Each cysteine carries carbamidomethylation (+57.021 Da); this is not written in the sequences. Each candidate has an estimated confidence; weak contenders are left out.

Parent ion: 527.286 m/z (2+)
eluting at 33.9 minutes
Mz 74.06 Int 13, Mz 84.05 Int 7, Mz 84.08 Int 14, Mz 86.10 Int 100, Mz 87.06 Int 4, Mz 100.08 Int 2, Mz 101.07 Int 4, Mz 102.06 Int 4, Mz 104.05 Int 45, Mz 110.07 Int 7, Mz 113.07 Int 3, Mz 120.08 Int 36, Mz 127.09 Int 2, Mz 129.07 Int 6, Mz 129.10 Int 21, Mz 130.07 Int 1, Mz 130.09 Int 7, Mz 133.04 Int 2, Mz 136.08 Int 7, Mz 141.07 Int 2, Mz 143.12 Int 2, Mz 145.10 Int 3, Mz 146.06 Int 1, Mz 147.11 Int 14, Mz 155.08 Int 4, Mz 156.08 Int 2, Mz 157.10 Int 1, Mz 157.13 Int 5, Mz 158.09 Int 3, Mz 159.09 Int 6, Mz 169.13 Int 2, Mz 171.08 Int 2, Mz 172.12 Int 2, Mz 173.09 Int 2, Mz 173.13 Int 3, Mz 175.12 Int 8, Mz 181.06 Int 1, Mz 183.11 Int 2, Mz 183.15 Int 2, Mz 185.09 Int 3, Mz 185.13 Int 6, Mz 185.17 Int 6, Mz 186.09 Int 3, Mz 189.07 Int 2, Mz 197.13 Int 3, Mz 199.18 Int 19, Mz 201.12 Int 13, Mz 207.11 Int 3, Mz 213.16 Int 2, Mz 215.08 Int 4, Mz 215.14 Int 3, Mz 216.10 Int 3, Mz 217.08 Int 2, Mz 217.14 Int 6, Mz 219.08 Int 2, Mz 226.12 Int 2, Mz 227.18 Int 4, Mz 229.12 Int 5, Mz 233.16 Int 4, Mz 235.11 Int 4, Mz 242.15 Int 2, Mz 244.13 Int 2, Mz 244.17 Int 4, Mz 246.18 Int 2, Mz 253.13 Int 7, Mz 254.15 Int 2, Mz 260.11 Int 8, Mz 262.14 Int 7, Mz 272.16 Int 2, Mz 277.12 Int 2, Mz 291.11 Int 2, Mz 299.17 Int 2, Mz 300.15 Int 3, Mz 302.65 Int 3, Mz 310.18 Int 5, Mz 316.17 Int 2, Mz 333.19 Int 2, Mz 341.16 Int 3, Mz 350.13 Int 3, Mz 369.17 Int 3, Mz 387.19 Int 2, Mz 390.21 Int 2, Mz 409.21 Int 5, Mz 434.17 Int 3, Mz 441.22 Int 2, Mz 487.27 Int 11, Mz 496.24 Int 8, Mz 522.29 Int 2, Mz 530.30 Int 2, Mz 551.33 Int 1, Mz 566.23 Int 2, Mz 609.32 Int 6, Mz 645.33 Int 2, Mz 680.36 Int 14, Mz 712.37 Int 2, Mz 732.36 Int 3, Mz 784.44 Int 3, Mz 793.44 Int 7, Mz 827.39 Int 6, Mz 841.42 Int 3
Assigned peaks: y1 +K 147.11 | y2 +Y 310.18 | y3 +M 441.22 | y6 +ALS 712.37 | y7 +D 827.39 | b2 +LL 227.18 | y1-H2O 129.10 | y1-NH3 130.09 | a2 199.18 | internal ALS-H2O 254.15 | internal ALS 272.16 | internal LDA 300.15 | immonium K-NH3 84.08 | immonium L/I 86.10 | immonium M 104.05 | immonium Y 136.08
Sequences that fit:
  LLDALSMYK (prob. 99%)
Formula: C48H80N10O14S
Calculated monoisotopic mass: 1052.5576 Da
Explained intensity: 42%
Cleavages seen: 5 of 8
Source protein: Spectrin beta chain (EmuJ_000849000, A0A068YF82)
Residues: 837-845
Precursor neutral mass: 1052.557 Da

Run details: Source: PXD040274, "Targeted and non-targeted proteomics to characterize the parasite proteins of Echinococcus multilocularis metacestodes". In terms of species, the sample is from Echinococcus multilocularis. Sample details: material: metacestode vesicle tissue; method: nanoLC C18, Q Exactive, data-dependent label-free. Cleavage enzyme: trypsin. Fragmentation: HCD.